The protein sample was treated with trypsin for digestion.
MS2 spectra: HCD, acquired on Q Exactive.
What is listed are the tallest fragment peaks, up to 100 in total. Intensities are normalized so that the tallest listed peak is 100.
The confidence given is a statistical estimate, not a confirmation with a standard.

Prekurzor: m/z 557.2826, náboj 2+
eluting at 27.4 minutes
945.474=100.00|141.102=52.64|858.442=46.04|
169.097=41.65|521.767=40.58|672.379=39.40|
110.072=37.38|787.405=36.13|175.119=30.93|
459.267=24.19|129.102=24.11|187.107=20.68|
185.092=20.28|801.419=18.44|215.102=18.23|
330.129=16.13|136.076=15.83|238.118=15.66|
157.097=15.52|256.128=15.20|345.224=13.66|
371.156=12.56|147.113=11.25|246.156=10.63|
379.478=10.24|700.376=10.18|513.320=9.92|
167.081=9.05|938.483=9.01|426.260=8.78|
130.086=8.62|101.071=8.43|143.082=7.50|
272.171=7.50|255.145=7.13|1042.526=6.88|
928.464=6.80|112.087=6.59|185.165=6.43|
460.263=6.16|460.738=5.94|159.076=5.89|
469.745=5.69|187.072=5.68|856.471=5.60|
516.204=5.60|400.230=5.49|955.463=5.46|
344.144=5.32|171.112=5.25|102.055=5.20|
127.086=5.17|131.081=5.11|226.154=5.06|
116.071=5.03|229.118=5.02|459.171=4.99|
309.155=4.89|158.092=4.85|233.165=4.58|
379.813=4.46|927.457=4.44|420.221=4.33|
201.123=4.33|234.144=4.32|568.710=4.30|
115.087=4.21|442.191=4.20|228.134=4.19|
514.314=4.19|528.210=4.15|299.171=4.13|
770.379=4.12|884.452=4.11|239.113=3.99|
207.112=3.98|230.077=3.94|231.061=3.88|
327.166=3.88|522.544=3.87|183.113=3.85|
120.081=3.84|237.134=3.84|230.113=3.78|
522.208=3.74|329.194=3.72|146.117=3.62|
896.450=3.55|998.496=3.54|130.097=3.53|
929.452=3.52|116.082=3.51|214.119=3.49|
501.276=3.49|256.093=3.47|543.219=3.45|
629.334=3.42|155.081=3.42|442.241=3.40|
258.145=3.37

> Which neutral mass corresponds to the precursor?
The m/z less the proton mass (1.00728), all multiplied by 2, is 1112.551 Da.

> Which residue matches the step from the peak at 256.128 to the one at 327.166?
The observed gap, 71.038, agrees with the residue mass of alanine (A), 71.037.

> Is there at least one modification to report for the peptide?
No, nothing to report.

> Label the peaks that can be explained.
y9+ = 945.474 | a2+ = 141.102 | y8+ = 858.442 | b2+ = 169.097 | y10++ = 521.767 | y6+ = 672.379 | y7+ = 787.405 | y1+ = 175.119 | y4+ = 459.267 | int PS = 185.092 | b3-H2O+ = 238.118 | int PS-CO = 157.097 | b3+ = 256.128 | y3+ = 345.224 | int PSAD = 371.156 | y2+ = 246.156 | int PS-H2O = 167.081 | y10+ = 1042.526 | imm(R-NH3) = 112.087 | int SA = 159.076 | int AD = 187.072 | int VA = 171.112 | int SA-CO = 131.081 | b4-H2O+ = 309.155 | y1-NH3+ = 158.092 | y9-H2O+ = 927.457 | b5+ = 442.191 | a3+ = 228.134 | a4+ = 299.171 | y7-NH3+ = 770.379 | int DN = 230.077 | b4+ = 327.166 | int NV = 214.119 | y4-NH3+ = 442.241

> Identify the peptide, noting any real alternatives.
1) APSADNVNVAR: very likely

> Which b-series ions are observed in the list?
b2, b3, b4 and b5.

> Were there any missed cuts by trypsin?
None present.

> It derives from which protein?
Probable elongation factor 1-beta (eEF1beta, O96827), residues 44 to 54.